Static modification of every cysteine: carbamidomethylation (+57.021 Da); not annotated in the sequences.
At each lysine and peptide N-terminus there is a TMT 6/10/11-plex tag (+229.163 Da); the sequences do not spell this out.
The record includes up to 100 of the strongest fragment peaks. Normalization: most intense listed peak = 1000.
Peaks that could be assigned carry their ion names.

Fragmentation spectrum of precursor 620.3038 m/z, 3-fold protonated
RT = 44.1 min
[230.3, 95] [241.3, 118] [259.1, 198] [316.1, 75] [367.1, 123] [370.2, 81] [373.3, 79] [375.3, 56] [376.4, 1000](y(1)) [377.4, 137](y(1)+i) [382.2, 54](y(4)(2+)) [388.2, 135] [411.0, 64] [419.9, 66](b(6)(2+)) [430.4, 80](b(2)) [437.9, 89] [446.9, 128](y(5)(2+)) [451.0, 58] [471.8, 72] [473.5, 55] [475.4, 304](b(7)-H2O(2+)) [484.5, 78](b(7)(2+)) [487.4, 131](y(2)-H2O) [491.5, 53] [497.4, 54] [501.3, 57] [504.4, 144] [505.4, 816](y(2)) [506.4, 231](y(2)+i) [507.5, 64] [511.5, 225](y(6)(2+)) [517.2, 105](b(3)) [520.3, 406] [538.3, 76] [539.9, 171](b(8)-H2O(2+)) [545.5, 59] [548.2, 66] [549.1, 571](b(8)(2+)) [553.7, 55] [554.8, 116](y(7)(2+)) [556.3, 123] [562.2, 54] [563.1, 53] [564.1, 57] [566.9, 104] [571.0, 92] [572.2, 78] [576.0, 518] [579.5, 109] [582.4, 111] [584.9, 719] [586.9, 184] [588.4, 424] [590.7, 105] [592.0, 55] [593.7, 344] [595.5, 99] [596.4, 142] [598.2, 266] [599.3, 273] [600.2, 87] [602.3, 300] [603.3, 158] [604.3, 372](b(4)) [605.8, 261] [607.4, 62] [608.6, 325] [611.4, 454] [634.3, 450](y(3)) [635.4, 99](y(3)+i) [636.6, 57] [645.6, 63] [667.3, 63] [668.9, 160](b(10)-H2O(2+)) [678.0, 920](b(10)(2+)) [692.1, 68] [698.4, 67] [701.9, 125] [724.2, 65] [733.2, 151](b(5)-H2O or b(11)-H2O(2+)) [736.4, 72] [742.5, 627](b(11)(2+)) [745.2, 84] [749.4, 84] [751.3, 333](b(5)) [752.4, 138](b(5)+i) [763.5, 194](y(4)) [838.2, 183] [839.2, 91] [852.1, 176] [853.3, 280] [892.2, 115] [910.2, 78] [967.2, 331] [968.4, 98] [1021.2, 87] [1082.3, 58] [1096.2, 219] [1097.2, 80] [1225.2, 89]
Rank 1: AESSFSEEEEEK, near certain, 99%
PTMs: only the fixed ones
Precursor mass error: +0.5 ppm
Matched intensity: 42%
Bonds covered: 10 of 11
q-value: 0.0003
Protein match: COMM domain-containing protein 10 (COMMD10, Q9Y6G5)
Species: Homo sapiens
Measured neutral mass: 1857.890 Da
Order not shown by the fragments: A1-E2

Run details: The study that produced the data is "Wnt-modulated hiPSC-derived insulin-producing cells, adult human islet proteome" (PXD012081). The sample was taken from Homo sapiens. Sample details: run type: fraction series; material: hiPSC-derived pancreatic endocrine cells and adult pancreatic islets (mixed in TMT pool); extract: basic pH reversed-phase peptide fraction. Enzyme: trypsin. Instrument: Orbitrap Fusion, CID. Expect fragment mass errors of up to 0.5 m/z.